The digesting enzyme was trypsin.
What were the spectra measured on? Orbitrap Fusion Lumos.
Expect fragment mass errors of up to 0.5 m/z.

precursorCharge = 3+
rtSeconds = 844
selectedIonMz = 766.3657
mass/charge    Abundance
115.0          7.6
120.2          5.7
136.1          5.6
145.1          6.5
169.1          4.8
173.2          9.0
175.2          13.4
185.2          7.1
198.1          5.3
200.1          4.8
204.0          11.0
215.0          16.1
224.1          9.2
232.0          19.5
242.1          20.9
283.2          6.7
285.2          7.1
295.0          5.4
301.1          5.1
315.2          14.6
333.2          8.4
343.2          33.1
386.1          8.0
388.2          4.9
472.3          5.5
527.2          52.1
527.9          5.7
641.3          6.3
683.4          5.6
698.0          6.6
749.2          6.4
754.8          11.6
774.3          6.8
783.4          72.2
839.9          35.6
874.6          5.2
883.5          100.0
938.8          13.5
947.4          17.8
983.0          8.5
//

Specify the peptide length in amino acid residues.
It has 20 residues.

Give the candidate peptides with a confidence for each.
{"AC[+57.0215]TAQSLGNLLDMMYREPAR": "99%"}

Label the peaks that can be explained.
y1	175.2
y3	343.2
y4	472.3
y8++	527.2
y10++	641.3
y11++	698.0
y12++	754.8
y13++	783.4
y14++	839.9
y15++	883.5
y16++	947.4
y17++	983.0
b2	232.0
b3	333.2
y15-H2O++	874.6
y16-H2O++	938.8
b2-NH3	215.0
b4-H2O	386.1
a2	204.0
b3-H2O or y5++	315.2
imm Y	136.1

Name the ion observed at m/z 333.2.
The ion b3 gives the peak at m/z 333.2; it corresponds to the first 3 residues (ACT), charge 1+.

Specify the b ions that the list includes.
b2 and b3.